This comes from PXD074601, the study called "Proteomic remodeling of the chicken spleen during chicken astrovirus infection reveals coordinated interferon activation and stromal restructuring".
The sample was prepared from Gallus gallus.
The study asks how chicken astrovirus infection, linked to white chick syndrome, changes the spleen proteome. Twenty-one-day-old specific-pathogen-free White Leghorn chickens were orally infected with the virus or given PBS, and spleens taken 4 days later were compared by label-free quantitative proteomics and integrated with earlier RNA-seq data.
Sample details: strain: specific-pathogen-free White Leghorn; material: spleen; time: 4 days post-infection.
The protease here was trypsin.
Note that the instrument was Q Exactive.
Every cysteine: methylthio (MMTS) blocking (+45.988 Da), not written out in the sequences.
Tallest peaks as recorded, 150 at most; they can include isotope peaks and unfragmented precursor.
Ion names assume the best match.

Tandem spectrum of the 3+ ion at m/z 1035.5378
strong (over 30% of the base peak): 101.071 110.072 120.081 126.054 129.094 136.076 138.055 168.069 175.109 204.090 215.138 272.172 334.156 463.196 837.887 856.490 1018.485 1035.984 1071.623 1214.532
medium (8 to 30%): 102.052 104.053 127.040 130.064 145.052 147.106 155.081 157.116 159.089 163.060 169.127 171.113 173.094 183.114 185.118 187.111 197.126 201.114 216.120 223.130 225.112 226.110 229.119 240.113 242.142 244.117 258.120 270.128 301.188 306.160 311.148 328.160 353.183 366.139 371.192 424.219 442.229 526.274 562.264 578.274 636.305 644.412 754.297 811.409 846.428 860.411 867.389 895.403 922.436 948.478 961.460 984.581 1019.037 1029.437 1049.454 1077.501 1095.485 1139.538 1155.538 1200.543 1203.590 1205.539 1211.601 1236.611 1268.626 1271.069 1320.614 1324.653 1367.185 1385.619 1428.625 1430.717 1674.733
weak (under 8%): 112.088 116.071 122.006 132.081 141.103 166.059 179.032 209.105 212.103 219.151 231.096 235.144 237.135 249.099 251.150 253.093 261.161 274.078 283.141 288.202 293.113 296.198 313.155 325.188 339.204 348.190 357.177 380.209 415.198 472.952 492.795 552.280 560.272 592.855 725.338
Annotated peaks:
101.071 imm Q
104.053 imm M
110.072 imm H
112.088 imm R-17
215.138 a(2)
288.202 y(2)
353.183 b(3)-18
371.192 b(3)
424.219 b(4)-18
442.229 b(4)
492.795 y(9)(2+)
552.280 b(5)-18
592.855 y(11)(2+)
644.412 y(6)
856.490 y(8)
984.581 y(9)
1019.037 y(18)(2+)
1071.623 y(10)
Best candidate: ELQAQLQEQHIQVEMDISKPDLTAALR
Conf.: 0.90
PTMs: none | Chemical formula: C133H222N38O45S | Calculated mass: 3103.5972 Da | Explained intensity: 18% | Residues whose order the peaks leave open: E1-Q3, Q5-Q9, H10-D16, P20-D21, L22-A25, L26-R27
Probable second peptide in the scan: FWEVISDEHGIDPTGTYHGDSDLQLDR (3+, m/z 1034.81): b(2) 334.156, b(3) 463.196, b(4) 562.264, y(7) 846.428, y(8) 961.460, y(9) 1018.485, y(10) 1155.538